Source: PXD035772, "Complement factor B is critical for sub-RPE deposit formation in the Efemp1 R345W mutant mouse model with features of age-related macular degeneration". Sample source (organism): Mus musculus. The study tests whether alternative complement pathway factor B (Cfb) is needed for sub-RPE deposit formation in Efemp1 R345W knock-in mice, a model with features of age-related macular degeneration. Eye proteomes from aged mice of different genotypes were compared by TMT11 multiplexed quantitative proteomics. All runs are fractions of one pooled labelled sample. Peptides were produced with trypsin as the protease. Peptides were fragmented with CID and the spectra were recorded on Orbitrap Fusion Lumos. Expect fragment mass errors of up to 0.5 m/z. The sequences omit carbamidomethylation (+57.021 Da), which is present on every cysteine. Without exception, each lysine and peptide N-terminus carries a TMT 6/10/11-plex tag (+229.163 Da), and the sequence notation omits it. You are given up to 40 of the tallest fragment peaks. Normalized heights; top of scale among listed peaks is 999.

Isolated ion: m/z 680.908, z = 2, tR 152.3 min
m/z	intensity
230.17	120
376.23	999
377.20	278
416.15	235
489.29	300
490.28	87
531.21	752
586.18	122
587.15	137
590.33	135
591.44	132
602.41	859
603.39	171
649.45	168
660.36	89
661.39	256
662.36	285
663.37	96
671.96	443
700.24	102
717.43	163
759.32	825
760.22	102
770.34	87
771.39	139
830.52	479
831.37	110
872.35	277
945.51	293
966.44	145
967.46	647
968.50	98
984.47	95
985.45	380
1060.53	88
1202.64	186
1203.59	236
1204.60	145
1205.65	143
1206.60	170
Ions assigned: y1 at 376.23; y3 at 602.41; b5 at 759.32; b3 at 531.21; b7-H2O at 967.46; y5 at 830.52; p-H2O^2+ at 671.96; b7 at 985.45; y2 at 489.29; y6 at 945.51; y1 isotope at 377.20; b6 at 872.35; b2 at 416.15; y3 isotope at 603.39; y4 at 717.43; y5 isotope at 831.37; b5 isotope at 760.22; b7-H2O isotope at 968.50; y7 at 1060.53; y2 isotope at 490.28
Suggested sequence: ADDLDLLK
Match probability: 0.99
PTMs: only the fixed ones
Elemental formula: C55[13C]8H107N11[15N]2O19
Theoretical neutral mass: 1359.8015 Da
Intensity explained: 72%
Backbone bonds with an ion: 7 of 7
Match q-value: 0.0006
Organism: Mus musculus
Observed mass: 1359.801 Da